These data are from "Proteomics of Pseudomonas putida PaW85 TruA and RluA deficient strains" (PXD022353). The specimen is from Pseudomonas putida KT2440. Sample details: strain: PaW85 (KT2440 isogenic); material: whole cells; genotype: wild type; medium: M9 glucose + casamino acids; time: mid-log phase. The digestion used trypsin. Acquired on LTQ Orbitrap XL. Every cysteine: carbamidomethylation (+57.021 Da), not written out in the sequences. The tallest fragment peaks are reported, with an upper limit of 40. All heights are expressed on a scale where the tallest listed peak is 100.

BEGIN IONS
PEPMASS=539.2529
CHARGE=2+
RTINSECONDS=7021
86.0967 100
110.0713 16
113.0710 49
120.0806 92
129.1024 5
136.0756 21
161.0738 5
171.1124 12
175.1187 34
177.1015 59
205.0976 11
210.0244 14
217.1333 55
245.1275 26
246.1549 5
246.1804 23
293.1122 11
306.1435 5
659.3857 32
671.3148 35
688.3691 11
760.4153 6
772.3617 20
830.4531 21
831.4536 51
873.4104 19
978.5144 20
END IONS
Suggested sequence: GFTTGEFYR - 0.99
Modified residues: none; Formula: C50H68N12O15; Calculated monoisotopic mass: 1076.4927 Da; Precursor error: -1.4 ppm; Cleavages seen: 4 of 8; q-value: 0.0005; Stretches of unproven order: G1-F2, G5-Y8
Fragment annotation: 120.0806 -> Imm-F, 136.0756 -> Imm-Y, 175.1187 -> y1, 177.1015 -> a2, 205.0976 -> b2, 306.1435 -> b3, 671.3148 -> y5, 772.3617 -> y6, 873.4104 -> y7